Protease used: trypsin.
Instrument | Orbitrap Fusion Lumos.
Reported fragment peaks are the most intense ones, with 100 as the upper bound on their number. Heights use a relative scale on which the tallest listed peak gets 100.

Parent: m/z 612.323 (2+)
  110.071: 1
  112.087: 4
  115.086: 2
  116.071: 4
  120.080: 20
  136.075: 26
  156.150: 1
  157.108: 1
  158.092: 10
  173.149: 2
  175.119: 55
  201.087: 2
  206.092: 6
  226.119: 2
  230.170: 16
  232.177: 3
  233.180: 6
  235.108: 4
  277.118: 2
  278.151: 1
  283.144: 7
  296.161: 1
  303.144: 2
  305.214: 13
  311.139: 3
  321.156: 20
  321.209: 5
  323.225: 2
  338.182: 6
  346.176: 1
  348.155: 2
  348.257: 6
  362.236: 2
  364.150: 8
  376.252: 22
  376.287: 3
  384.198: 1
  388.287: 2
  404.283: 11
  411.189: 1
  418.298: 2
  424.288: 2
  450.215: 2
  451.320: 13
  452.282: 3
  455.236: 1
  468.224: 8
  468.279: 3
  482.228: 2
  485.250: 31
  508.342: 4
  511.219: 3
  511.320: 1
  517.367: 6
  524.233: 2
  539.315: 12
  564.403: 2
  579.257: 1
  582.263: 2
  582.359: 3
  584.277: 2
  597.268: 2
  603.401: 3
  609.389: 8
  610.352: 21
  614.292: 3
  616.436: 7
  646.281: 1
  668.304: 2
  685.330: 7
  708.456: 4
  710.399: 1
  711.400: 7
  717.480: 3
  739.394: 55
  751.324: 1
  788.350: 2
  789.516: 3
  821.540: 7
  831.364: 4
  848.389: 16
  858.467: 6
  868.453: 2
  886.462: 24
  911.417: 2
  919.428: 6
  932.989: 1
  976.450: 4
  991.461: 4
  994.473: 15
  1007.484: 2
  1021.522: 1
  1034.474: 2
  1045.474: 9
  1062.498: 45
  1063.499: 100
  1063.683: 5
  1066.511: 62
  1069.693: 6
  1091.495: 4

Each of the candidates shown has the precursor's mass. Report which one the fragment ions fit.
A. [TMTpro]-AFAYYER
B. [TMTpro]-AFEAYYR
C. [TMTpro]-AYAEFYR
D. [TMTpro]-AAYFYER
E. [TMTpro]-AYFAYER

[TMTpro]-AYAEFYR, candidate C.

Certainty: almost certain, 99%
Fragment ions:
112.087,immonium R-17
120.080,immonium F
136.075,immonium Y
157.108,y1-18
158.092,y1-17
175.119,y1
201.087,internal AE
235.108,internal YA
277.118,internal EF
283.144,internal FY-28
305.214,cleaved tag
311.139,internal FY
321.156,y2-17
338.182,y2
348.155,internal AEF
348.257,a1
364.150,internal YAE
376.252,b1
468.224,y3-17
485.250,y3
511.219,internal YAEF
511.320,a2
539.315,b2
582.359,a3
597.268,y4-17
610.352,b3
614.292,y4
668.304,y5-17
685.330,y5
711.400,a4
739.394,b4
831.364,y6-17
848.389,y6
858.467,a5
868.453,b5-18
886.462,b5